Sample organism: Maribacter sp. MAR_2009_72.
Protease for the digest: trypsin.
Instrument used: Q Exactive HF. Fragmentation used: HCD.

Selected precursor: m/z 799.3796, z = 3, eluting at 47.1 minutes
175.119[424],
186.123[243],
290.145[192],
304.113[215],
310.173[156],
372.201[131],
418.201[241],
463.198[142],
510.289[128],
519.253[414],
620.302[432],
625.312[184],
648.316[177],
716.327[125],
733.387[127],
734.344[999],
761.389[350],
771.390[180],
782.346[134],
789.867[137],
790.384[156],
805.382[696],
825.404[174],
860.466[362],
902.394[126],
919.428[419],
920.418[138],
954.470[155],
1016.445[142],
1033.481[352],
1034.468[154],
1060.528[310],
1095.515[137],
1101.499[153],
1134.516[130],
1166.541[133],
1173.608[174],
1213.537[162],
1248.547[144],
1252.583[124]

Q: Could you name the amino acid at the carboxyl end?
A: The residue is arginine (R).

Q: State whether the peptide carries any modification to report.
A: No.

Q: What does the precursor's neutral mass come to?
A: 2395.117 Da [(m/z − 1.00728) × 3].

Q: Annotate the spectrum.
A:
y1 +R: 175.119
y2 +D: 290.145
y3 +Q: 418.201
y4 +T: 519.253
y5 +T: 620.302
y6 +N: 734.344
y7 +A: 805.382
y8 +N: 919.428
y9 +N: 1033.481
y10 +T: 1134.516
y12 +GG: 1248.547
b2 +GK: 186.123
b3 +W: 372.201
b5 +FE: 648.316
b6 +I: 761.389
b7 +V: 860.466
y6-H2O: 716.327
y8-NH3: 902.394
y9-NH3: 1016.445
int. WFE: 463.198

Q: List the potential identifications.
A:
1. GKWFEIVSSNGGTNNANTTQDR, confident

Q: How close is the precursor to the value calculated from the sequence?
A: Computed m/z 799.3790, giving +0.7 ppm error.

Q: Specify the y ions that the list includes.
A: y1, y2, y3, y4, y5, y6, y7, y8, y9, y10 and y12.

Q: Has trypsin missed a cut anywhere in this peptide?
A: 1 missed: after K2.

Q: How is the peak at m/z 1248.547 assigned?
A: m/z: 1248.547 | Ion: y12 | Description: the last 12 residues (GGTNNANTTQDR), charge 1+